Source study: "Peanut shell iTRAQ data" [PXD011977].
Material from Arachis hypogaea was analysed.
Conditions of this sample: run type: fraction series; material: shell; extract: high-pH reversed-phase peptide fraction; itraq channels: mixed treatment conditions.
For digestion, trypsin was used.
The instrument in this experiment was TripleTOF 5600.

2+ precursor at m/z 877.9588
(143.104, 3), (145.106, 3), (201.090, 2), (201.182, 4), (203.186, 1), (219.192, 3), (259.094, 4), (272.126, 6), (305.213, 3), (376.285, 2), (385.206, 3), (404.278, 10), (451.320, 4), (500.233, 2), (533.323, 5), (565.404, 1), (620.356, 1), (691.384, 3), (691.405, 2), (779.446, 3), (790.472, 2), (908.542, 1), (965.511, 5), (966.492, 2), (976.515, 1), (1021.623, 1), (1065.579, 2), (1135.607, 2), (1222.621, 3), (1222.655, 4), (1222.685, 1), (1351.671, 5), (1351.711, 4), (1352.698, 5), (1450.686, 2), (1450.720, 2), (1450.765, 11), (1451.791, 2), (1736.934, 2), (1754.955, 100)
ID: (+304.21)-VESAVGEFLSTVGR (90%)
Modified residues: an iTRAQ 8-plex tag on the N-terminus | Calculated monoisotopic mass: 1753.9517 Da | Mass error: -27.7 ppm | Bond coverage: 6 of 13 | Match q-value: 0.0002 | Measured neutral mass: 1753.903 Da
Marked peaks:
(143.104, 3) "?", (145.106, 3) "?", (201.090, 2) "?", (201.182, 4) "?", (203.186, 1) "?", (219.192, 3) "?", (259.094, 4) "?", (272.126, 6) "?", (305.213, 3) "tag ion", (376.285, 2) "a1", (385.206, 3) "?", (404.278, 10) "b1", (451.320, 4) "?", (500.233, 2) "?", (533.323, 5) "b2", (565.404, 1) "?", (620.356, 1) "b3", (691.384, 3) "b4", (691.405, 2) "?", (779.446, 3) "y7", (790.472, 2) "b5", (908.542, 1) "?", (965.511, 5) "y9", (966.492, 2) "?", (976.515, 1) "b7", (1021.623, 1) "?", (1065.579, 2) "?", (1135.607, 2) "y11", (1222.621, 3) "?", (1222.655, 4) "y12", (1222.685, 1) "?", (1351.671, 5) "y13", (1351.711, 4) "?", (1352.698, 5) "?", (1450.686, 2) "?", (1450.720, 2) "?", (1450.765, 11) "?", (1451.791, 2) "?", (1736.934, 2) "?", (1754.955, 100) "p"